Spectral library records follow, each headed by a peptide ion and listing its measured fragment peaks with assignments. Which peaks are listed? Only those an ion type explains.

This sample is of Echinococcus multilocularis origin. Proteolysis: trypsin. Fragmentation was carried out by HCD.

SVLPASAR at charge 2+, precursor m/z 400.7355
[
(60.045, 18) a1
(70.066, 30) P immonium
(72.082, 33) V immonium
(86.097, 100) L/I immonium
(112.087, 3) R-NH3 immonium
(158.092, 4) y1-NH3
(159.077, 3) int AS
(159.113, 86) a2
(169.097, 7) b2-H2O
(175.119, 17) y1
(183.149, 3) int LP-CO
(187.108, 65) b2
(211.145, 3) int LP
(251.142, 58) y5++
(256.129, 4) int PAS
(300.192, 3) b3
(316.162, 3) y3-NH3
(327.166, 3) int PASA
(333.189, 11) y3
(404.224, 18) y4
(484.251, 6) y5-NH3
(501.278, 86) y5
(614.364, 15) y6
]
Match confidence: near certain, 99%